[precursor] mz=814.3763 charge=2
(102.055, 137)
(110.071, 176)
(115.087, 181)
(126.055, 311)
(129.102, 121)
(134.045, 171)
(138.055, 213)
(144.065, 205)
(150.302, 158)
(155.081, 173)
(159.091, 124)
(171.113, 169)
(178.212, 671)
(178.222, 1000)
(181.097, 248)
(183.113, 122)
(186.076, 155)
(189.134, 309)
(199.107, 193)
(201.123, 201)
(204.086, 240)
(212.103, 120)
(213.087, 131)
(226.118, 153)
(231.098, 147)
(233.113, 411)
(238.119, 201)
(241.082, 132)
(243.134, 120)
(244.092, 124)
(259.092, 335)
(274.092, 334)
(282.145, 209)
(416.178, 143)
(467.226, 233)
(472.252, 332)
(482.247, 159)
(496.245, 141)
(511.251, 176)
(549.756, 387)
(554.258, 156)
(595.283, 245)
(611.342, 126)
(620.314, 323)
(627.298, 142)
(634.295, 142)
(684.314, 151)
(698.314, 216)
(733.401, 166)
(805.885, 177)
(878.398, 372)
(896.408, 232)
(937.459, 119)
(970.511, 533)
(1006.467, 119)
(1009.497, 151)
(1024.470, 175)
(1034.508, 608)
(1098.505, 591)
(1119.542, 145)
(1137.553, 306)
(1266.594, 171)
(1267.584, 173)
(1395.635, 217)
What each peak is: 134.045 = y1 +D, 233.113 = y2 +V, 226.118 = b3 +GAP, 467.226 = b6 +PSG, 595.283 = b8 +GA, 1024.470 = b13, 1137.553 = b14 +I, 1266.594 = b15 +E, 1395.635 = b16 +E, 1006.467 = b13-H2O, 1119.542 = b14-H2O, 102.055 = Imm-E
Potential peptides:
- GAPPSGGASSGPTIEEVD (high)
Monoisotopic mass: 1626.7373 Da
Precursor mass error: +0.5 ppm
Share of listed intensity explained: 17%
Cleavages seen: 8 of 17
Order not shown by the fragments: G1-P3, P4-G6, G7-A8, S9-T13

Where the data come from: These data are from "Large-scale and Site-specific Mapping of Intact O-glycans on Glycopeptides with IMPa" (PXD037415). The study's record names Homo sapiens and Mus musculus. The enzyme used for digestion was trypsin. Measured on Orbitrap Fusion Lumos (HCD).